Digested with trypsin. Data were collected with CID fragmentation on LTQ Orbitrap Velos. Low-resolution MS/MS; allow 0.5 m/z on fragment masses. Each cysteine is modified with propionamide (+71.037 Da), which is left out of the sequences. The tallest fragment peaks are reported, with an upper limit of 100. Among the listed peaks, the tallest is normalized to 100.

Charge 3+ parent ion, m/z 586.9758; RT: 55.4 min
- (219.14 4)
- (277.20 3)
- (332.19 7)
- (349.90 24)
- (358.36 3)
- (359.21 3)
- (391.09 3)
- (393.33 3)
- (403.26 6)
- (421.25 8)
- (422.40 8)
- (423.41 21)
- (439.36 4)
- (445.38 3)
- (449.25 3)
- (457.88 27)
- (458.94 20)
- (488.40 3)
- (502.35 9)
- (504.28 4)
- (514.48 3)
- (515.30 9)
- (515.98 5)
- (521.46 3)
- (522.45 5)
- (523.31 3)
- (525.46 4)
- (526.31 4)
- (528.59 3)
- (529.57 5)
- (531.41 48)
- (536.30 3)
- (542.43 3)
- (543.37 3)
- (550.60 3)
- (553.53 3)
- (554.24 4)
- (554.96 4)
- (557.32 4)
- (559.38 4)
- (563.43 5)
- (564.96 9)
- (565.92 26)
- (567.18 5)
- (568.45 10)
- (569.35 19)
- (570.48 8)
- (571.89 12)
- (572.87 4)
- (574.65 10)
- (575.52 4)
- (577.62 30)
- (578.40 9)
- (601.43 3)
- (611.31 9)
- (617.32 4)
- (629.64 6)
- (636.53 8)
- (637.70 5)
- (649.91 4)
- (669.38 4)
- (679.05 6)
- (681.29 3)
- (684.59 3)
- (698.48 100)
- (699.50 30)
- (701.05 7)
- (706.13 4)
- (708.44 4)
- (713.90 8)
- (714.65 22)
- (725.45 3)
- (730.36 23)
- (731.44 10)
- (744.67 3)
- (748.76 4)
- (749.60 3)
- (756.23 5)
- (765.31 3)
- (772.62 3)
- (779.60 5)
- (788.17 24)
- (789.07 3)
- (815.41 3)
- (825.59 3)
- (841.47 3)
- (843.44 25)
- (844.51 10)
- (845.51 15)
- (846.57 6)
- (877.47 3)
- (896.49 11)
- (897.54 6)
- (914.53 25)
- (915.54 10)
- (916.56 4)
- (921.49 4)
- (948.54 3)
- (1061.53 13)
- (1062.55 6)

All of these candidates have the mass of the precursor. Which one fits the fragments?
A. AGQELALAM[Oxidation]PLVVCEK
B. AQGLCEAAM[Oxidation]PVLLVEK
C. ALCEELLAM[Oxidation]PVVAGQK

C
Counting the matched b and y ions gives 2 for A, 6 for B and 22 for C.

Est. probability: 0.99
Fragment ions: 332.19 [y3], 349.90 [y7^2], 359.21 [b3], 403.26 [y4], 423.41 [y8^2], 457.88 [b8^2], 502.35 [y5], 515.30 [y10^2], 531.41 [b9^2], 571.89 [y11^2], 601.43 [y6], 617.32 [b5], 698.48 [y7], 699.50 [y7 13C], 714.65 [b13^2], 730.36 [b6], 731.44 [b6 13C], 788.17 [y14^2], 843.44 [b7], 845.51 [y8], 846.57 [y8 13C], 896.49 [b8-18], 897.54 [b8-18 13C], 914.53 [b8], 915.54 [b8 13C], 1061.53 [b9], 1062.55 [b9 13C]